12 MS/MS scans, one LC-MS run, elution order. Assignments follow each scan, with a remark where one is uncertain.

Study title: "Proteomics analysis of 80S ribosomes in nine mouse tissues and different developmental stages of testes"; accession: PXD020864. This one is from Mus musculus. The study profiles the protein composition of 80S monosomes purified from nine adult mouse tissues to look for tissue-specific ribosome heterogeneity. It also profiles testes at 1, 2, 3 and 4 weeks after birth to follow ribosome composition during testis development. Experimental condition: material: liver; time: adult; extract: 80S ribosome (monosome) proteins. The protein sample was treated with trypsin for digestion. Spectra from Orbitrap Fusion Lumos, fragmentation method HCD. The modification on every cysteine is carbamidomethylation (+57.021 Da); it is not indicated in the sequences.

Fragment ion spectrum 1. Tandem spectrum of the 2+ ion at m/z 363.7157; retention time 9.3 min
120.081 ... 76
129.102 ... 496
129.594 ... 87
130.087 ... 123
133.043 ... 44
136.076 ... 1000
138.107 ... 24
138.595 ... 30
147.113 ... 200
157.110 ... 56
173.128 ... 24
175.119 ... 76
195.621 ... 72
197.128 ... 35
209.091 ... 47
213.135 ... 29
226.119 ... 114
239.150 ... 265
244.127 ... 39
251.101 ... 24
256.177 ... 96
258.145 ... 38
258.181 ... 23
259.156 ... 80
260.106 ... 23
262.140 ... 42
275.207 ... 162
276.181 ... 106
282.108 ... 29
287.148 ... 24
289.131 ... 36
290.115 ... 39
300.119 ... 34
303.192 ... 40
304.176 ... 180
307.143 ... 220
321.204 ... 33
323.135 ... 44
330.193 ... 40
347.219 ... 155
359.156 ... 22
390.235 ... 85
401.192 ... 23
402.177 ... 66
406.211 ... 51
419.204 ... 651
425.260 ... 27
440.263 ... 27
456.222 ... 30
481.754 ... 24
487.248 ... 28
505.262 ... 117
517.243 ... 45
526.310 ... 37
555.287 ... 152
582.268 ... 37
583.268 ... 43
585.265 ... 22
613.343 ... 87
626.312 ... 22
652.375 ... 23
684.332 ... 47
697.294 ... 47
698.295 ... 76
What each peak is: none made
Likeliest peptide: no confident match
Part of the spectrum fits: RFDYDDKK [z=3] - y1 147.113, y2 275.207, b2 304.176, y3 390.235, b3 419.204, y4 505.262, b4 582.268, b5 697.294

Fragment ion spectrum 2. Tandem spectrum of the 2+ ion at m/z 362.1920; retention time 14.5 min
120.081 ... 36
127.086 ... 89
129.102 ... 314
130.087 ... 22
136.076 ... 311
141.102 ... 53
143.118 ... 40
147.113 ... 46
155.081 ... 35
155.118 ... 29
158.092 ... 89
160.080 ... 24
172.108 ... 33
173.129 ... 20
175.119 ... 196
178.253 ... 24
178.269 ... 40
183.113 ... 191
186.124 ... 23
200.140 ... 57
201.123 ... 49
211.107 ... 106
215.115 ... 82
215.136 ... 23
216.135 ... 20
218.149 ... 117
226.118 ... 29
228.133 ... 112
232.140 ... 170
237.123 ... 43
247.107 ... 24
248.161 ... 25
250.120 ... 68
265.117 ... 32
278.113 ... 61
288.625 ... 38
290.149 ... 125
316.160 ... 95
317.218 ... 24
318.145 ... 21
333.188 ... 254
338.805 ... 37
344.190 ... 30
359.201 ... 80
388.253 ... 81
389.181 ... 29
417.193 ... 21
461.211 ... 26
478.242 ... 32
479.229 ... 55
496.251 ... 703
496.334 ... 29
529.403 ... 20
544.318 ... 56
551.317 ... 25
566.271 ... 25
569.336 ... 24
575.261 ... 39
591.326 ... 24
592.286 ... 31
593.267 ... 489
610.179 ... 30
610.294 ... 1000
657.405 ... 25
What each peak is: none made
Likeliest peptide: no reliable match

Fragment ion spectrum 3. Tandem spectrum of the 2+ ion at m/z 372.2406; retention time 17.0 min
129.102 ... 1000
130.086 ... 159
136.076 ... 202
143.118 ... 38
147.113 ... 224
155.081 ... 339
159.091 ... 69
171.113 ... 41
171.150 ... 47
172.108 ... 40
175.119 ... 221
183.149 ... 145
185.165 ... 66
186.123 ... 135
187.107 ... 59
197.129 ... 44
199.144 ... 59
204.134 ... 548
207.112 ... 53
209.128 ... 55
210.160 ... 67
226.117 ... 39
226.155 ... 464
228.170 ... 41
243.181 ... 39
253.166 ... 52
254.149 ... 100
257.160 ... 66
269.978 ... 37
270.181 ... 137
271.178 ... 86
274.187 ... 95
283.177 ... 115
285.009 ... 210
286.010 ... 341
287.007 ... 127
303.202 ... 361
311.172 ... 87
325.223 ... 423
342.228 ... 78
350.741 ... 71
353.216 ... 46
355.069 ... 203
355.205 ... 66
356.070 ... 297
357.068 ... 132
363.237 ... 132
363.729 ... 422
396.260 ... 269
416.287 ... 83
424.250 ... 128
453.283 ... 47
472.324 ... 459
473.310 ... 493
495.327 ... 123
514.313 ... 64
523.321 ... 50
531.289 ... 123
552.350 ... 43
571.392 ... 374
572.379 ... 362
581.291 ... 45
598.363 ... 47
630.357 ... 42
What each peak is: none made
Likeliest peptide: no peptide assigned

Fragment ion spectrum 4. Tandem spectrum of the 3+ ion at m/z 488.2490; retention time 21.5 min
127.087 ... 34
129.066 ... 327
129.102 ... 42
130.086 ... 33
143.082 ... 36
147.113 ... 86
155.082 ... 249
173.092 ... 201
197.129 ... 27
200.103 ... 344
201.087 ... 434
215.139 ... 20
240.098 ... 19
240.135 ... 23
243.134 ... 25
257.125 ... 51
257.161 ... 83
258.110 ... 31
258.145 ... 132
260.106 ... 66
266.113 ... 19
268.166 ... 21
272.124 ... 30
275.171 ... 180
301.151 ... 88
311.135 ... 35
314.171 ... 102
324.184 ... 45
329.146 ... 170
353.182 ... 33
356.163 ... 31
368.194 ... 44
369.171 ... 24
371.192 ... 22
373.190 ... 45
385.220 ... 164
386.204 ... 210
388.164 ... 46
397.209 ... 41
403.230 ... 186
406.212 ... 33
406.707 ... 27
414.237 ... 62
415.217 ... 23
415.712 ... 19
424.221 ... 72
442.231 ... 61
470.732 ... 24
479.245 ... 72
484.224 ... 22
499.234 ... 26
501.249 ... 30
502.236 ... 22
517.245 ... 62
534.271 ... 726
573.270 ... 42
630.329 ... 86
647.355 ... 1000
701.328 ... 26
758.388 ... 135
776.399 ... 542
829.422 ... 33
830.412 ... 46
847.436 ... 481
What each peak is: none made
Likeliest peptide: none found
Part of the spectrum fits: GAAELMQQK [z=2] - b2 129.066, y1 147.113, b3 200.103, y2 275.171, b4 329.146, y3 403.230, b5 442.231, y4 534.271, b6 573.270, y5 647.355, b7 701.328, y6 776.399, y7 847.436

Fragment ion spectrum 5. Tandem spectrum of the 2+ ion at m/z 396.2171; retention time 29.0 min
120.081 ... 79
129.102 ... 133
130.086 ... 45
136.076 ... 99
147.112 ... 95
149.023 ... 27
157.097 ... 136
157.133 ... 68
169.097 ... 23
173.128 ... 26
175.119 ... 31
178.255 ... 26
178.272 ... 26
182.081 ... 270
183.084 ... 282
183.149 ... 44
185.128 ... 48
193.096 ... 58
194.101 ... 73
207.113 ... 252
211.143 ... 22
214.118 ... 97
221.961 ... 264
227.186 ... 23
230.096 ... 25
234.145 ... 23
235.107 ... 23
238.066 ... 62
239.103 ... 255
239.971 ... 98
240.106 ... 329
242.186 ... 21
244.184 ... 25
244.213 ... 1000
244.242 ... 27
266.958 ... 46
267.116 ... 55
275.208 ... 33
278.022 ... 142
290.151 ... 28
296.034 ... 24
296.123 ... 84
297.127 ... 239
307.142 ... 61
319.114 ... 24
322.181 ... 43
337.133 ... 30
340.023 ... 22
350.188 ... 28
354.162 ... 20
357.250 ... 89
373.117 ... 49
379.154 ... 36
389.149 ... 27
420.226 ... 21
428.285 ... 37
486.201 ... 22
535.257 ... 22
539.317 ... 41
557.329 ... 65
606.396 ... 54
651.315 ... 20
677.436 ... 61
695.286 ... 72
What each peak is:
ion	m/z
Imm-F	120.081
y1-H2O	129.102
y1-NH3	130.086
y1	147.112
a2	207.113
b2	235.107
y2-H2O	242.186
y3	357.250
y4	428.285
y5-H2O	539.317
y5	557.329
Likeliest peptide: SFEAPIK
Confidence: 70%

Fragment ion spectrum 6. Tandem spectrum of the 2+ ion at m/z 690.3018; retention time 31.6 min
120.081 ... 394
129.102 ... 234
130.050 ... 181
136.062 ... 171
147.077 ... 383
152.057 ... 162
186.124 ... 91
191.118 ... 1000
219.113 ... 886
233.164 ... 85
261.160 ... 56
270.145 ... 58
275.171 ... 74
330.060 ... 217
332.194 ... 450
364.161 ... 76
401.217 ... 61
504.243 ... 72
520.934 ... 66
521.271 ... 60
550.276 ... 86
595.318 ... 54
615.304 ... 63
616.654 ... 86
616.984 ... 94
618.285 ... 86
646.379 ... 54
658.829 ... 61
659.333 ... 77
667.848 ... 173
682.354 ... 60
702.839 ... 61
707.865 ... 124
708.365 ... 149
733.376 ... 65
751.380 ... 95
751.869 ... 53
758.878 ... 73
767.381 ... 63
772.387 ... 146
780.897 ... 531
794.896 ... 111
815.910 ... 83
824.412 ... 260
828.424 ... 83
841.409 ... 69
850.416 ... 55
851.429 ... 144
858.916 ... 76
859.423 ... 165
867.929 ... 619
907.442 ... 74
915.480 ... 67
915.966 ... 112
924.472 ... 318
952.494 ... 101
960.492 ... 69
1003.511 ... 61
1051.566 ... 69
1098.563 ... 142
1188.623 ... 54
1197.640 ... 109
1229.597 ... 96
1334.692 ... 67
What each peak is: none made
Likeliest peptide: not identified

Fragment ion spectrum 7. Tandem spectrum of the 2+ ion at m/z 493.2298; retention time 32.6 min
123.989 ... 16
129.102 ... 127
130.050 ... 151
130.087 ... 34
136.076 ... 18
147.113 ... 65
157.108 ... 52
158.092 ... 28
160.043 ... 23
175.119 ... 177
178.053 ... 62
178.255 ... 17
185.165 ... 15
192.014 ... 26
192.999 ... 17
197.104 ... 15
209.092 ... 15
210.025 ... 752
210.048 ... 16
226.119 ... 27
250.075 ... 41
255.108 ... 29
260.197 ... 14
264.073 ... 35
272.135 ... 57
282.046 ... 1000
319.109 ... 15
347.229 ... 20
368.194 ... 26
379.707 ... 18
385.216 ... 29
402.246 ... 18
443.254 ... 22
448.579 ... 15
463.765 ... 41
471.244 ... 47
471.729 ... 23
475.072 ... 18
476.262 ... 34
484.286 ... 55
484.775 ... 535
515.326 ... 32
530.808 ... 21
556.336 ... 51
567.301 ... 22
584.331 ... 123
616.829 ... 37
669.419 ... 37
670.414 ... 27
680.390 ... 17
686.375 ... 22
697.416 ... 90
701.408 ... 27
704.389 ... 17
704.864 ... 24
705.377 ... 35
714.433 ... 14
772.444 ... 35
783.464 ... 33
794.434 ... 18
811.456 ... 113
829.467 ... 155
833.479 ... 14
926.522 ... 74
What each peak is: none made
Likeliest peptide: unassigned

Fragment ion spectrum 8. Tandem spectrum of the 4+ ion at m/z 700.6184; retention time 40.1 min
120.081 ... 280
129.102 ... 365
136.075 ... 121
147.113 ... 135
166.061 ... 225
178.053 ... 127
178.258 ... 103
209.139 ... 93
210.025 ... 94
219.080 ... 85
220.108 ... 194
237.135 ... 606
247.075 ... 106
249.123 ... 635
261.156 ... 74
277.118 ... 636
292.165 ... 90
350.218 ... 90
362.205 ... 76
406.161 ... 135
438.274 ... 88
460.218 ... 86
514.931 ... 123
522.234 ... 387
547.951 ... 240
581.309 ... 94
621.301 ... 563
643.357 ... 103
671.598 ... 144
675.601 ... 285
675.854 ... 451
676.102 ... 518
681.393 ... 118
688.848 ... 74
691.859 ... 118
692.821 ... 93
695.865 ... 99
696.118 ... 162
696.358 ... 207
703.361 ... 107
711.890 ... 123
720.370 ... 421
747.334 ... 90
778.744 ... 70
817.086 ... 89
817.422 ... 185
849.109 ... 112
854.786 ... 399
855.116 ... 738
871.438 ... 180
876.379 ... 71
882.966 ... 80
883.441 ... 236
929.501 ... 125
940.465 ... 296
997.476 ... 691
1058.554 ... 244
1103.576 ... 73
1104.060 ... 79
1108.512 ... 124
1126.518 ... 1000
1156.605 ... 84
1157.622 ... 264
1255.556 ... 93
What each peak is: none made
Likeliest peptide: no reliable match

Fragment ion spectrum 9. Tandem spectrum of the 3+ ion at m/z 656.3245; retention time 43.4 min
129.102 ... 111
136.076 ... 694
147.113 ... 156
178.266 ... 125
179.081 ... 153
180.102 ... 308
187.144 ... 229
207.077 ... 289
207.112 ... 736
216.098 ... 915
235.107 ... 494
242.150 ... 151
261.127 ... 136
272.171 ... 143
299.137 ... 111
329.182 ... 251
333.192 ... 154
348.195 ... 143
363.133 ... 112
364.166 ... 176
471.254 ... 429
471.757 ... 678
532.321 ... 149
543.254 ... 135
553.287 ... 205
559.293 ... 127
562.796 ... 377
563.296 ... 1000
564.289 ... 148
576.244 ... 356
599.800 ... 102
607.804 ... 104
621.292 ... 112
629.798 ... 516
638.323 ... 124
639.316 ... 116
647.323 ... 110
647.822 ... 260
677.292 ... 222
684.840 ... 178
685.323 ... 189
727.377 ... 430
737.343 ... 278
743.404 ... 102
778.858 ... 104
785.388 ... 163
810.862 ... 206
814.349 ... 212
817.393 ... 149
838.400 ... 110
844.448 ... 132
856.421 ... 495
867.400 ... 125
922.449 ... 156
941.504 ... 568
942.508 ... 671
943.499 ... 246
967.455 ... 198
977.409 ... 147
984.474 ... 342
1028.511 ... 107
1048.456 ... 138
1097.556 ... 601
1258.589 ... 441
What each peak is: none made
Likeliest peptide: no peptide assigned
Part of the spectrum fits: AYLM[Oxidation]SQPLAYHTPDCGK [z=3] - y1 147.113, b2 235.107, y3 364.166, y5 576.244, y6 677.292, y7 814.349, y8 977.409, y9 1048.456, y11 1258.589

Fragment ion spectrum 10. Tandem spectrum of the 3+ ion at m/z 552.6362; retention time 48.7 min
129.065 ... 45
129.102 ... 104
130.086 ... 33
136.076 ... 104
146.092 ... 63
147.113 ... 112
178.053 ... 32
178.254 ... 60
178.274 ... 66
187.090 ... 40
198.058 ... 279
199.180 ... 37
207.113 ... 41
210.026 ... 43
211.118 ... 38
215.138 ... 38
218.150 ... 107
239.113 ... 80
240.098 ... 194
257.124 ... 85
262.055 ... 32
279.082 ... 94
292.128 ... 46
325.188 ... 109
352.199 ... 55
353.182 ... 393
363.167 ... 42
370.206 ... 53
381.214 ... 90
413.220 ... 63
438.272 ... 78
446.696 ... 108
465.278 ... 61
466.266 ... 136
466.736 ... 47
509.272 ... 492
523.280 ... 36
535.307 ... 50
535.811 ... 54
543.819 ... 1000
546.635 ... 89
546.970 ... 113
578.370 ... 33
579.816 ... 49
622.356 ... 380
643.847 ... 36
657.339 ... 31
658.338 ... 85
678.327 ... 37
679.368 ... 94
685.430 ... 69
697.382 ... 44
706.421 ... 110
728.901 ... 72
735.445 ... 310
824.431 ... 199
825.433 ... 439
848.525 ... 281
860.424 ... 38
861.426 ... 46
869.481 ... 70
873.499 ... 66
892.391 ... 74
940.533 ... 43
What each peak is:
ion	m/z
b4-H2O	352.199
b4-NH3	353.182
b4	370.206
y7++	466.736
y8++	523.280
precursor-H2O+++	546.635
precursor-H2O+++ isotope	546.970
y9++	579.816
y10++	643.847
y11++	679.368
b7-H2O	706.421
y12++	728.901
Likeliest peptide: QAVAQILPFRDQNR
Confidence: 90%

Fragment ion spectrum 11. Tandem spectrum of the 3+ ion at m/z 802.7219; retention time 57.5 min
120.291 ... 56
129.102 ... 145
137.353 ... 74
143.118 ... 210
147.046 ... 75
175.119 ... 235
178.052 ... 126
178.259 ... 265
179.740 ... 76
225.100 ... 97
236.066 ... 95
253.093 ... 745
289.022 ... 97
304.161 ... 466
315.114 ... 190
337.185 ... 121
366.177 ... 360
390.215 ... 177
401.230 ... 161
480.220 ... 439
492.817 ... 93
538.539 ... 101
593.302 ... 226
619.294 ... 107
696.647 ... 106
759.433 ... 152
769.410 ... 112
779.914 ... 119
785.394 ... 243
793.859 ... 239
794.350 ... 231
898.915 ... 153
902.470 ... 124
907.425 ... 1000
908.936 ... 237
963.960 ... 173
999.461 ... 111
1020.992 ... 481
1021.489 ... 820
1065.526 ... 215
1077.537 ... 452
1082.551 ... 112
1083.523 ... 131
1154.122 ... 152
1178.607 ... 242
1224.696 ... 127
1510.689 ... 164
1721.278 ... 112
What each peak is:
ion	m/z
y1	175.119
a2	225.100
b2	253.093
y2	304.161
b3	366.177
b4	480.220
b5	593.302
y16-NH3++	898.915
y16++	907.425
y17++	963.960
y18++	1020.992
y18++ isotope	1021.489
y19++	1077.537
Likeliest peptide: DHINLPGFCGQNPLRGPNDER
Confidence: 90%

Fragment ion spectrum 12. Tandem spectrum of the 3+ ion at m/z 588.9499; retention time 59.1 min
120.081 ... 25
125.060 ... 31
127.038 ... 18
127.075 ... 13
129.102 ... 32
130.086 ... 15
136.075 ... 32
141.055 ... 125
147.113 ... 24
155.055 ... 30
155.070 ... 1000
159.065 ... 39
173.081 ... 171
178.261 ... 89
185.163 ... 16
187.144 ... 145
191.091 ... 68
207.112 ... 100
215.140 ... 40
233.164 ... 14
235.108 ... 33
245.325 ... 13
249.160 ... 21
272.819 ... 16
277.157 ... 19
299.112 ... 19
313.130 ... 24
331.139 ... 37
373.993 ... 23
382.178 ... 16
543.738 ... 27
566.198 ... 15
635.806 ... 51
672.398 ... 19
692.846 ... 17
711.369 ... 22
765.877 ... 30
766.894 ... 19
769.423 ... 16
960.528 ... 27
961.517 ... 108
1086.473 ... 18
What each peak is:
ion	m/z
Imm-F	120.081
y1-H2O	129.102
y1-NH3	130.086
y1	147.113
a2	207.112
b2	235.108
b3	382.178
y10++	543.738
y12++	635.806
y14++	765.877
y10	1086.473
Likeliest peptide: SFFIALGHDEEVSGEK
Confidence: 75%